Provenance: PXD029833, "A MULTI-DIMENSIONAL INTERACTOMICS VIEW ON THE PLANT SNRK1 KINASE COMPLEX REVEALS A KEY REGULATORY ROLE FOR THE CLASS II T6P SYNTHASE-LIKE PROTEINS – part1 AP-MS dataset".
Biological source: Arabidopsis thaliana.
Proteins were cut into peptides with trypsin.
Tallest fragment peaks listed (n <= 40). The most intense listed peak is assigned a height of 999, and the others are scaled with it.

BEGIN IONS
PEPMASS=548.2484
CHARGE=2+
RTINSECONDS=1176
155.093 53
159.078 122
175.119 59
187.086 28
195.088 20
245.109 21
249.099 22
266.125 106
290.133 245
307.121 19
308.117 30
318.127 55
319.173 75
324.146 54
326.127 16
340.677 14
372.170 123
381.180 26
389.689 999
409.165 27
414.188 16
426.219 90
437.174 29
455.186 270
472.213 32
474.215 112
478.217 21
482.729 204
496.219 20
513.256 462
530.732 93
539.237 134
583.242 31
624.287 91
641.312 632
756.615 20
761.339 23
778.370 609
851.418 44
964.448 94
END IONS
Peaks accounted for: y1 +R 175.119; y3 +GS 319.173; y5 +GH 513.256; y6 +Q 641.312; y7 +H 778.370; y7++ 389.689; y8 +W 964.448; y8++ 482.729; b2 +MW 318.127; b3 +H 455.186; b4 +Q 583.242; y6-NH3 624.287; y7-NH3 761.339; y7-NH3++ 381.180; y8-NH3++ 474.215; b3-H2O 437.174; b7-NH3++ 409.165; a2 290.133; internal-GH 195.088; internal-HQ 266.125; internal-WH 324.146
Possible peptides:
- MWHQGHGSR (99%)
Modifications: none
Precursor mass error: -0.5 ppm
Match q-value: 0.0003
Termini: one end was not made by the enzyme
Stretches of unproven order: G5-H6, G7-S8